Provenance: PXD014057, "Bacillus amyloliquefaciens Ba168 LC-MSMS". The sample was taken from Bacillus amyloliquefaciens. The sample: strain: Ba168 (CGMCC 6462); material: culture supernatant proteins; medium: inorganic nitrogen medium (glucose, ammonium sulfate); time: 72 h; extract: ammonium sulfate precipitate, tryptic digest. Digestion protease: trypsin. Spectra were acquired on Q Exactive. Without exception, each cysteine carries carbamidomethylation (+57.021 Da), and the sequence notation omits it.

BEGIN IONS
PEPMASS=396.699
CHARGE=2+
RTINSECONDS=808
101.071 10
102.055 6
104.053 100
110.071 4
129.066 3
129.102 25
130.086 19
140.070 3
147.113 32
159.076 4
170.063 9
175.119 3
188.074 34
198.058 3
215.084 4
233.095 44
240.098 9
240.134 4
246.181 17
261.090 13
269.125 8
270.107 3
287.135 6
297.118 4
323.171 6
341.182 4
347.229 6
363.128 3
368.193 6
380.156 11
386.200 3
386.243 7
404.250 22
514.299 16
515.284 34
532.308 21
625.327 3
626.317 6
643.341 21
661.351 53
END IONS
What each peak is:
147.113,y1 +K
246.181,y2 +V
347.229,y3 +T
404.250,y4 +G
532.308,y5 +Q
661.351,y6 +E
261.090,b2 +ME
129.102,y1-H2O
130.086,y1-NH3
386.243,y4-H2O
514.299,y5-H2O
515.284,y5-NH3
643.341,y6-H2O
233.095,a2
159.076,GT internal
269.125,QGT-H2O internal
287.135,QGT internal
386.200,QGTV internal
101.071,Q immonium
102.055,E immonium
104.053,M immonium
Possible peptides:
1. MEQGTVK (almost certain, 99%)
Elemental formula: C32H57N9O12S
Explained intensity: 79%
Backbone bonds with an ion: 6 of 6